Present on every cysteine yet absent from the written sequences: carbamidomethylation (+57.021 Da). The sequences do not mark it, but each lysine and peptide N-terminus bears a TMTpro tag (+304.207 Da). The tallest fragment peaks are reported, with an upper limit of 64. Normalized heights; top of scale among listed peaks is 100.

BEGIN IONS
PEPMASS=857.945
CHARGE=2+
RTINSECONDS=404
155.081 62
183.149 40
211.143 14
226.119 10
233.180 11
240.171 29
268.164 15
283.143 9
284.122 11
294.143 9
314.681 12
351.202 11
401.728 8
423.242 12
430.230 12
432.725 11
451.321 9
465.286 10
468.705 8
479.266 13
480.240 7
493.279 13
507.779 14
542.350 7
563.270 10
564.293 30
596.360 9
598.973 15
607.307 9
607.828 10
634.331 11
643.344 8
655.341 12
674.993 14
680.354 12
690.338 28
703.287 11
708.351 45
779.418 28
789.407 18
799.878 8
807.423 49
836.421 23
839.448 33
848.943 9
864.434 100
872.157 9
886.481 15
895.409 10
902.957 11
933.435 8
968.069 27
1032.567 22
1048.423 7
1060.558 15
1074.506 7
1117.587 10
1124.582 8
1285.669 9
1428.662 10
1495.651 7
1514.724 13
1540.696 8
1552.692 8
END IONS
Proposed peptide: GSDGSVGPVGPAGPIGS
Confidence: likely, 80%
Peak labels: {"y5": 430.230, "y8": 655.341, "b3": 564.293, "b5": 708.351, "b6": 807.423, "b7": 864.434, "b9": 1060.558, "b10": 1117.587, "b12": 1285.669, "b5-H2O": 690.338, "b6-H2O": 789.407, "a5": 680.354, "a6": 779.418, "a9": 1032.567, "prec-H2O++": 848.943, "internal GPA": 226.119, "internal GPI": 268.164, "internal PVGP": 351.202, "internal PAGPIG": 493.279}

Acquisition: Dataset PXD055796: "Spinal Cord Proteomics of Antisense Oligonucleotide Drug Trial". organism=Homo sapiens. Conditions of this sample: run type: fraction series; material: spinal cord tissue; extract: high-pH reversed-phase peptide fraction; fraction: 60. Digestion: trypsin. Acquired on Orbitrap Astral with HCD.